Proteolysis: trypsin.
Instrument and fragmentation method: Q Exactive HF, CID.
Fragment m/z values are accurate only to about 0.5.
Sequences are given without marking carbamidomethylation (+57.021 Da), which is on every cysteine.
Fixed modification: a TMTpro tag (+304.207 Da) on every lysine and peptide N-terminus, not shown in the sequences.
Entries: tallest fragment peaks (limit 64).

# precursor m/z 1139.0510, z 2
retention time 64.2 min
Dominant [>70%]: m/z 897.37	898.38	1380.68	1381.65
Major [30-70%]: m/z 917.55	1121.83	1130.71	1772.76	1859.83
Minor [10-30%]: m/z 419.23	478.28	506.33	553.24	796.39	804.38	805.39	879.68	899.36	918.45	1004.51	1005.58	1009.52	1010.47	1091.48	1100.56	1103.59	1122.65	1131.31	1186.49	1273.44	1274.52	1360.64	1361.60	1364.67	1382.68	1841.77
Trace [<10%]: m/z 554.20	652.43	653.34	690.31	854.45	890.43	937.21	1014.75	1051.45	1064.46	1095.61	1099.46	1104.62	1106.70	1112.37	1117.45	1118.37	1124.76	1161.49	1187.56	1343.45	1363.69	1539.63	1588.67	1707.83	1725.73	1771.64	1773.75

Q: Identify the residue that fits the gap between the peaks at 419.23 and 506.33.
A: Gap: 87.10 | Match: serine (S) | Residue mass: 87.03

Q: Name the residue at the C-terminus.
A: Arginine, written R.

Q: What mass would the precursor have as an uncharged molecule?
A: The value is 2276.087 Da, the product of (m/z − 1.00728) and 2.

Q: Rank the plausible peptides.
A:
1) NSPSNLSSSSDTGSVGGTYR: 0.99

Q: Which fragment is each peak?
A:
419.23,b1
478.28,a2
506.33,b2
553.24,y5
652.43,y6
690.31,b4
796.39,y8
804.38,b5
897.37,y9
917.55,b6
918.45,b6 isotope
1004.51,b7
1091.48,b8
1099.46,y11
1161.49,b9-NH3
1186.49,y12
1187.56,y12 isotope
1273.44,y13
1343.45,y14-NH3
1360.64,y14
1363.69,b11-NH3
1380.68,b11
1707.83,b15-NH3
1771.64,y18
1841.77,y19-NH3

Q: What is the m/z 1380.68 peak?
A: The signal at m/z 1380.68 corresponds to b11, namely the first 11 residues (NSPSNLSSSSD), charge 1+.